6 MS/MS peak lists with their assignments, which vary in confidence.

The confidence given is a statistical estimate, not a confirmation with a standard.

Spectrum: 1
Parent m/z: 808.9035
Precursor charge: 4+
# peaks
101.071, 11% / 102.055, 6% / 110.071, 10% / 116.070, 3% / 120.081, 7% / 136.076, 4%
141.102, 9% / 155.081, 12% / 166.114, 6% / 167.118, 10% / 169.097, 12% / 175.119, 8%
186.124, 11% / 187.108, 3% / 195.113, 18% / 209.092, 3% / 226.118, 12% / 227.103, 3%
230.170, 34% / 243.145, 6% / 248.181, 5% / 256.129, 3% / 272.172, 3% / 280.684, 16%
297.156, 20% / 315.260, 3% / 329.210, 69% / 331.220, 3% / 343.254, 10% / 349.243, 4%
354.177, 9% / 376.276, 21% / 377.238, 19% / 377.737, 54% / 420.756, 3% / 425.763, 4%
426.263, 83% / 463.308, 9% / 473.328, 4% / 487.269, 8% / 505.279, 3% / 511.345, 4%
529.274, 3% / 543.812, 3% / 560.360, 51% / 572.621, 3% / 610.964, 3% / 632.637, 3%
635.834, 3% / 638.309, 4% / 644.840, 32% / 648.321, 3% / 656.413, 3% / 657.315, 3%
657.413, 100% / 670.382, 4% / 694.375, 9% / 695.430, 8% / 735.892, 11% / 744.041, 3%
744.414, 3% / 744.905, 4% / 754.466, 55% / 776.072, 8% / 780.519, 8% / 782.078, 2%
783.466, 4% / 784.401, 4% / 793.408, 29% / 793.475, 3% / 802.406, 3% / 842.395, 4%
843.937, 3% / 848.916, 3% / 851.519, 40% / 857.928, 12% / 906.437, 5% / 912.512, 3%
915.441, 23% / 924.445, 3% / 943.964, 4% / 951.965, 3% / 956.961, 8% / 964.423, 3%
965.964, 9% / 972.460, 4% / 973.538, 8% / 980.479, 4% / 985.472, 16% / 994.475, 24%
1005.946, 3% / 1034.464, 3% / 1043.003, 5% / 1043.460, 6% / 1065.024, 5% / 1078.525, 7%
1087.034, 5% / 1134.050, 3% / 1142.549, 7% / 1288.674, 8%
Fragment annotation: y(1) +K[TMT6plex] at 376.276; y(2) +S at 463.308; y(3) +P at 560.360; y(3) 2+ at 280.684; y(4) +P at 657.413; y(4) 2+ at 329.210; y(5) +P at 754.466; y(5) 2+ at 377.737; y(6) +P at 851.519; y(6) 2+ at 426.263; b(1) +[TMT6plex]-F at 377.238; b(6) at 973.538; b(6) 2+ at 487.269; b(7) 2+ +L at 543.812; b(9) +SD at 1288.674; b(9) 2+ at 644.840; b(10) 2+ +V at 694.375; b(12) 2+ +T[Phospho]D at 842.395; b(14) 2+ +ED at 964.423; b(16) 2+ +TG at 1043.460; y(3)-NH3 2+ at 272.172; b(9)-H2O 2+ at 635.834; b(11)-H3PO4 2+ at 735.892; b(12)-H3PO4 2+ at 793.408; b(13)-H3PO4 2+ at 857.928; b(14)-H3PO4 2+ at 915.441; b(15)-H3PO4 2+ at 965.964; b(15)-H2O 2+ at 1005.946; b(16)-H3PO4 2+ at 994.475; b(16)-H2O 2+ at 1034.464; b(17)-H3PO4 2+ at 1043.003; b(18)-H3PO4 2+ at 1078.525; b(19)-H3PO4 2+ at 1142.549; a(1) at 349.243; precursor-H3PO4 4+ at 784.401; internal PA-CO at 141.102; internal GP at 155.081; internal PP-CO at 167.118; internal PA at 169.097; internal PP at 195.113; internal QP at 226.118; internal TGP at 256.129; internal PAQ at 297.156; internal GPAQ at 354.177; immonium Q at 101.071; immonium E at 102.055; immonium F at 120.081; tag ion at 230.170
Proposed peptide: [TMT6plex]-FPVREDLSDVT[Phospho]DEDTGPAQPPPPSK[TMT6plex]
Match probability: 0.98
Monoisotopic mass: 3231.5742 Da | Mass error: +3.3 ppm | Source protein: Rab-like protein 6 (Rabl6, A6JT87)

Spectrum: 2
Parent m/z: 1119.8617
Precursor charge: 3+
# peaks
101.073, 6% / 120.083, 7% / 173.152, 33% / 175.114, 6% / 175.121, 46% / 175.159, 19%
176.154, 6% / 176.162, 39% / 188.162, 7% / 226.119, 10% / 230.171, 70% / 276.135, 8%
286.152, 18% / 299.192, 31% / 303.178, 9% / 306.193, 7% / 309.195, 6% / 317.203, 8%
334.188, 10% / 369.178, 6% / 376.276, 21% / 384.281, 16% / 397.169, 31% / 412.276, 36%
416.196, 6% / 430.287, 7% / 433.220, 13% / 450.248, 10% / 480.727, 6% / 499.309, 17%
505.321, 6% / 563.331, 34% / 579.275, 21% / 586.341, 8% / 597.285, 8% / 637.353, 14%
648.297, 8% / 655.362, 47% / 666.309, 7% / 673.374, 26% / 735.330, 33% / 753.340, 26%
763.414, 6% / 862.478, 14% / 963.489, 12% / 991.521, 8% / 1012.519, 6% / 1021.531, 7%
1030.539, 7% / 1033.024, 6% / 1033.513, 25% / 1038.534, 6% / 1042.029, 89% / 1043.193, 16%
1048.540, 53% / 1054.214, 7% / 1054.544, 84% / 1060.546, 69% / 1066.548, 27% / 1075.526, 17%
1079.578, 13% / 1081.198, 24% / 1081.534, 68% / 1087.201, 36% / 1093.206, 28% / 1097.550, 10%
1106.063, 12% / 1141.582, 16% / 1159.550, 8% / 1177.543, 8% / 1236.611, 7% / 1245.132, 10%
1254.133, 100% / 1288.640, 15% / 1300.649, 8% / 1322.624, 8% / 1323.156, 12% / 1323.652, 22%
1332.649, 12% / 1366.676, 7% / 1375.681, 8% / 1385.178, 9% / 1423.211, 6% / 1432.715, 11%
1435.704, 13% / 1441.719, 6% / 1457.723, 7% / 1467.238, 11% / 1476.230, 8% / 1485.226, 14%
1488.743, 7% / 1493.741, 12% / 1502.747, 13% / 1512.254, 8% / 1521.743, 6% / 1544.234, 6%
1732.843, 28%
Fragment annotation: y(1) +R at 175.121; y(2) +Q at 303.178; y(3) +F at 450.248; y(4) +L at 563.331; y(6) +AE at 763.414; y(7) +V at 862.478; y(8) +E at 991.521; y(11) +SDE at 1322.624; y(12) +L at 1435.704; y(15) +PAE at 1732.843; y(18) 2+ +PPR at 1042.029; y(19) 2+ +Q at 1106.063; y(20) 2+ +A at 1141.582; y(22) 2+ +PQ at 1254.133; b(1) +[TMT6plex]-S[Phospho] at 397.169; b(3) +LS at 597.285; y(2)-NH3 at 286.152; y(3)-NH3 at 433.220; y(18)-H2O 2+ at 1033.024; y(18)-NH3 2+ at 1033.513; y(19)-NH3 2+ at 1097.550; y(22)-H2O 2+ at 1245.132; y(23)-H3PO4 2+ at 1288.640; y(25)-H3PO4 2+ at 1375.681; b(2)-H3PO4 at 412.276; b(3)-H3PO4 at 499.309; b(3)-H2O at 579.275; b(4)-H3PO4 at 586.341; b(4)-H2O at 666.309; b(5)-H3PO4 at 753.340; b(9)-H3PO4 at 1177.543; a(1) at 369.178; precursor-H3PO4 3+ at 1087.201; immonium Q at 101.073; immonium F at 120.083; tag ion at 230.171
Proposed peptide: [TMT6plex]-S[Phospho]LSSS[Phospho]PQAQPPRPAELSDEEVAELFQR
Match probability: 0.75
Other possibilities: [TMT6plex]-SLS[Phospho]SS[Phospho]PQAQPPRPAELSDEEVAELFQR, probability 0.20
Positional isomers that this scan does not fully resolve.
Source protein: GRIP1-associated protein 1 (Gripap1, Q9JHZ4)

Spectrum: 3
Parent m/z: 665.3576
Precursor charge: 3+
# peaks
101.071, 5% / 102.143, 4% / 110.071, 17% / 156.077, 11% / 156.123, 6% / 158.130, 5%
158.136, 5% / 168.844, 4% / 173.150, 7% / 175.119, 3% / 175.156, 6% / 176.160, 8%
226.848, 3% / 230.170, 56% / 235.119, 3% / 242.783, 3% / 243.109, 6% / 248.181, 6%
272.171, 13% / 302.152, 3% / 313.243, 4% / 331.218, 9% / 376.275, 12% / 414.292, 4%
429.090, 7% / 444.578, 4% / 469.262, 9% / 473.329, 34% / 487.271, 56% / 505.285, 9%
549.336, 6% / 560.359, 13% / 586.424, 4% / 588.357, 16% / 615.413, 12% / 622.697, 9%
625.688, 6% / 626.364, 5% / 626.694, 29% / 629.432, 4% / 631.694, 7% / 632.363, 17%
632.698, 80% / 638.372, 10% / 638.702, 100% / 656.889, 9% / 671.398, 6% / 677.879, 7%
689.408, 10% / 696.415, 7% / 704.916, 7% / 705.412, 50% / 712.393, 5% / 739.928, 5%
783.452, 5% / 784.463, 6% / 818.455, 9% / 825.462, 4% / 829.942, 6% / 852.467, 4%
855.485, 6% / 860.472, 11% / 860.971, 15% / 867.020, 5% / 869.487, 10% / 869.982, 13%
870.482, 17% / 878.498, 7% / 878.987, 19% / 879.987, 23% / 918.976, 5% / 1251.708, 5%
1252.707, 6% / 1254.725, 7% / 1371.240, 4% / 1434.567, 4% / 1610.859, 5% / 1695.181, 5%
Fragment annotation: y(1) +K[TMT6plex] at 376.275; y(2) +P at 473.329; y(3) +S at 560.359; y(4) +E at 689.408; y(5) +E at 818.455; y(6) 2+ +K[TMT6plex] at 588.357; y(7) 2+ +H at 656.889; y(8) 2+ +P at 705.412; b(1) +[TMT6plex]-T at 331.218; y(3)-NH3 2+ at 272.171; y(4)-H2O at 671.398; y(8)-H2O 2+ at 696.415; y(9)-H3PO4 2+ at 739.928; y(10)-H3PO4 2+ at 783.452; b(3)-H3PO4 at 487.271; b(9)-H3PO4 2+ at 712.393; precursor-H3PO4 3+ at 632.698; immonium H at 110.071; tag ion at 230.170
Proposed peptide: [TMT6plex]-TSS[Phospho]PHK[TMT6plex]EESPK[TMT6plex]
Match probability: 0.90
Other possibilities: [TMT6plex]-TS[Phospho]SPHK[TMT6plex]EESPK[TMT6plex], probability 0.05
Positional isomers that this scan does not fully resolve.
Monoisotopic mass: 1993.0490 Da | Mass error: +1.0 ppm | Source protein: Poly(A) polymerase (Papola, A0A8I6A6U9)

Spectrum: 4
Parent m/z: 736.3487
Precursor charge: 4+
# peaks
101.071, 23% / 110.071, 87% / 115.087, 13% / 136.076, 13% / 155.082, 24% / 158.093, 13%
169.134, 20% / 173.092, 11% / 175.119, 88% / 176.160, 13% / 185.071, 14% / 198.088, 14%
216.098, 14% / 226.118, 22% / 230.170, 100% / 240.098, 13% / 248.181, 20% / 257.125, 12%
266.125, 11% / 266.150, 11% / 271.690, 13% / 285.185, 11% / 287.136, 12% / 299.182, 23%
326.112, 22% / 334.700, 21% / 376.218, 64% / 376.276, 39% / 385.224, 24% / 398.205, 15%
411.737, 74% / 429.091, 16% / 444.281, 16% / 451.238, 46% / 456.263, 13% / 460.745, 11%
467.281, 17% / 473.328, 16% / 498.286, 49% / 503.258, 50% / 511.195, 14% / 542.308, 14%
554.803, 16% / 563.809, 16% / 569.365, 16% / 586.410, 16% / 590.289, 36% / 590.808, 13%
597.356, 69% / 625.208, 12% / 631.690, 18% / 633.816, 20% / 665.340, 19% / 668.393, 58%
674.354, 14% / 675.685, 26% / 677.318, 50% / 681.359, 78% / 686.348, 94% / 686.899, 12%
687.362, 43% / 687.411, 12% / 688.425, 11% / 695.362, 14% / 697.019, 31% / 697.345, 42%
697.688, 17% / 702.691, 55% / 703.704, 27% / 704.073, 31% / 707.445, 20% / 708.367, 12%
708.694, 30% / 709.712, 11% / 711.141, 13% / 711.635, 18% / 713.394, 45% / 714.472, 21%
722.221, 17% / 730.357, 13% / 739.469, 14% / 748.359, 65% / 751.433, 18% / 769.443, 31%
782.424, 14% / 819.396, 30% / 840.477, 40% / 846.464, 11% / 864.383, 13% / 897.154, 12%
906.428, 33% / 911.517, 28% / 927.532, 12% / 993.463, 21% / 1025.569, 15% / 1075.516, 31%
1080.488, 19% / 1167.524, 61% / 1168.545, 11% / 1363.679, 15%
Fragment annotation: y(1) +R at 175.119; y(5) at 503.258; y(6) +S at 590.289; y(7) +S at 677.318; y(8) +A at 748.359; y(9) +A at 819.396; y(10) +S at 906.428; y(11) +S at 993.463; y(12) +S at 1080.488; y(13) +S at 1167.524; b(4) at 498.286; b(5) +V at 597.356; b(6) +A at 668.393; b(7) +T at 769.443; b(8) +A at 840.477; b(9) +A at 911.517; y(1)-NH3 at 158.093; y(6)-NH3 2+ at 287.136; b(7)-H2O at 751.433; a(5) at 569.365; internal GGT-H2O at 198.088; internal GGT at 216.098; internal AAN at 257.125; tag ion at 230.170
Proposed peptide: [TMT6plex]-GGPGVATAANTAGGTS[Phospho]PVSSSSAASSPSSGR
Match probability: 0.80
Other possibilities: [TMT6plex]-GGPGVATAANTAGGT[Phospho]SPVSSSSAASSPSSGR, probability 0.10; [TMT6plex]-GGPGVATAANT[Phospho]AGGTSPVSSSSAASSPSSGR, probability 0.10
Positional isomers that this scan does not fully resolve.
Source protein: Klf16 protein (Klf16, A0A9K3Y7C3)

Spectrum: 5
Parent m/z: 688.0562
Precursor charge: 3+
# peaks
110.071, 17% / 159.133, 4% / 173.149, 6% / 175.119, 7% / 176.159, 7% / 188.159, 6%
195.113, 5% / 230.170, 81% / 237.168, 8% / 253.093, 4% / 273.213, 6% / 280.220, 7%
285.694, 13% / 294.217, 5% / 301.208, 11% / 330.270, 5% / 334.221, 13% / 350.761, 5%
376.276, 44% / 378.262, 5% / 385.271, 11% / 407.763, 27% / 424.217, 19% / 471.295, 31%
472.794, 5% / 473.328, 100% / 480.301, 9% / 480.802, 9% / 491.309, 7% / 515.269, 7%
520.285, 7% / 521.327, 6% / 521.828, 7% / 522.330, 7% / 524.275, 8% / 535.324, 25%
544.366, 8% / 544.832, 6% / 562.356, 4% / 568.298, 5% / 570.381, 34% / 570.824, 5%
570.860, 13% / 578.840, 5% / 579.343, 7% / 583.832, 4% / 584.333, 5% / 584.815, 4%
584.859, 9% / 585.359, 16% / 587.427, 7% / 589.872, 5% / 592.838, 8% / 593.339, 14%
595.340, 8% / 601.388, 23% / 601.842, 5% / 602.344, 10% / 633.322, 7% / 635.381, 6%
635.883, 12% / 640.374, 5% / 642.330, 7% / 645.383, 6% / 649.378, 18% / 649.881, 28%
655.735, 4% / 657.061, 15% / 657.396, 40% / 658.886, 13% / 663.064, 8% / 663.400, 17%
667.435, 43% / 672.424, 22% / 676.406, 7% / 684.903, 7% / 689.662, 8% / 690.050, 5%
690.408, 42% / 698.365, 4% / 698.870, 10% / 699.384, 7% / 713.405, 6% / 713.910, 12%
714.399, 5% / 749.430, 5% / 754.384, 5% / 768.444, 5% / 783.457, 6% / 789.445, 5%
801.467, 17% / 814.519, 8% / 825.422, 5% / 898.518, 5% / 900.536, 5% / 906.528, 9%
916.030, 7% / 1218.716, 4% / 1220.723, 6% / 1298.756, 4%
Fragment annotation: y(1) +K[TMT6plex] at 376.276; y(2) +P at 473.328; y(2) 2+ at 237.168; y(3) +P at 570.381; y(3) 2+ at 285.694; y(4) +P at 667.435; y(4) 2+ at 334.221; b(1) +[TMT6plex]-K[TMT6plex] at 587.427; b(1) 2+ at 294.217; b(9) 2+ at 698.365; b(4)-H3PO4 at 814.519; b(4)-H3PO4 2+ at 407.763; b(7)-H2O 2+ at 568.298; b(8)-H3PO4 2+ at 592.838; b(9)-H3PO4 2+ at 649.378; tag ion at 230.170; b(9)-H3PO4 2+ isotope at 649.881
Proposed peptide: [TMT6plex]-K[TMT6plex]GTS[Phospho]PGSELPPPK[TMT6plex]
Match probability: 0.90
Other possibilities: [TMT6plex]-K[TMT6plex]GT[Phospho]SPGSELPPPK[TMT6plex], probability 0.05
Positional isomers that this scan does not fully resolve.
Monoisotopic mass: 2061.1480 Da | Mass error: -0.6 ppm | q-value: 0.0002

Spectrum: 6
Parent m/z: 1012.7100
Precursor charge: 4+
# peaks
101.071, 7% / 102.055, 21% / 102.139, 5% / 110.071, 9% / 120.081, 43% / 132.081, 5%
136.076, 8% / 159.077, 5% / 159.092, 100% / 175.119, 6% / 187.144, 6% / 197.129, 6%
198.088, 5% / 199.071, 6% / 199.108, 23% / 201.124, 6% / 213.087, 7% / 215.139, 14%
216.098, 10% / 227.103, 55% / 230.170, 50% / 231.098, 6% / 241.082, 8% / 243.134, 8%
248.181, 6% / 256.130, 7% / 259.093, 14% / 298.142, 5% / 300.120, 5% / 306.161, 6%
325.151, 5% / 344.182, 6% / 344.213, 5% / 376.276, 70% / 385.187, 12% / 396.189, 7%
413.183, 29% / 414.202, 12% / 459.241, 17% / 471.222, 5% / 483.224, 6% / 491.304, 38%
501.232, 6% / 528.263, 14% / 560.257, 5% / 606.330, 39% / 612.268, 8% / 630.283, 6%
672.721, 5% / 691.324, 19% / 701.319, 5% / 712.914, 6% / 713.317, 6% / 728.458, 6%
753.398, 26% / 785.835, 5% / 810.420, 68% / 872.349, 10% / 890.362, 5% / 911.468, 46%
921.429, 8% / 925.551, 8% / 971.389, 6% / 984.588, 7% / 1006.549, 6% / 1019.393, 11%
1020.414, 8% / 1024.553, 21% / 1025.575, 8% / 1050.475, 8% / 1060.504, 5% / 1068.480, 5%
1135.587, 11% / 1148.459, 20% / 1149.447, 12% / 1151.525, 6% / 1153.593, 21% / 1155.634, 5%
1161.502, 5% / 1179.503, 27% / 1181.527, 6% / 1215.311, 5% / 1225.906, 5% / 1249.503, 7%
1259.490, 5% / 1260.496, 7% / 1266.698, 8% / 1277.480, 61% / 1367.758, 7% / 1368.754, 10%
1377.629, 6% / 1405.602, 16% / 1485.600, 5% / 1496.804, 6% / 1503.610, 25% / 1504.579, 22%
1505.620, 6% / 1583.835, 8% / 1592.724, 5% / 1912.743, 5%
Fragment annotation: y(1) +K[TMT6plex] at 376.276; y(2) +D at 491.304; y(3) +D at 606.330; y(4) +F at 753.398; y(5) +G at 810.420; y(6) +T at 911.468; y(7) +L at 1024.553; y(8) +E at 1153.593; b(1) +[TMT6plex]-N at 344.213; b(2) +D at 459.241; b(6) at 1019.393; b(8) +EE at 1277.480; y(7)-H2O at 1006.549; y(8)-H2O at 1135.587; b(3)-H3PO4 at 528.263; b(4)-H3PO4 at 691.324; b(8)-H3PO4 at 1179.503; b(10)-H3PO4 at 1405.602; internal SA at 159.077; internal TI-CO at 187.144; internal TI-H2O at 197.129; internal SQ-H2O at 198.088; internal PT at 199.108; internal TE-H2O at 213.087; internal TI at 215.139; internal SQ at 216.098; internal EP at 227.103; internal TE at 231.098; internal EE-H2O at 241.082; internal IE at 243.134; internal GPT at 256.130; internal EE at 259.093; internal ETI at 344.182; internal PEW at 413.183; internal PTSQ at 414.202; internal PTSQS at 501.232; immonium Q at 101.071; immonium E at 102.055; immonium F at 120.081; immonium Y at 136.076; immonium W at 159.092; tag ion at 230.170
Proposed peptide: [TMT6plex]-NDS[Phospho]YTEEEPEWFSAGPTSQSETIELTGFDDK[TMT6plex]
Match probability: 0.98
Monoisotopic mass: 4046.7876 Da | Mass error: +5.7 ppm | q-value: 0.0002 | Source protein: Eukaryotic translation initiation factor 4E nuclear import factor 1 (Eif4enif1, A0A8I6A9M0)

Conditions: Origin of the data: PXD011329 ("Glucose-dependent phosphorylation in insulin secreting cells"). organism=Rattus norvegicus. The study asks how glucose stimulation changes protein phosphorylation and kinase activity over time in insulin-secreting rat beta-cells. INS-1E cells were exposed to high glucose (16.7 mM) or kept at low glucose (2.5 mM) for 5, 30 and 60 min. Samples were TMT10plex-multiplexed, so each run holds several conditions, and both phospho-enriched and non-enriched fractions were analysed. Proteolytic enzyme: trypsin. Instrument = LTQ Orbitrap Elite.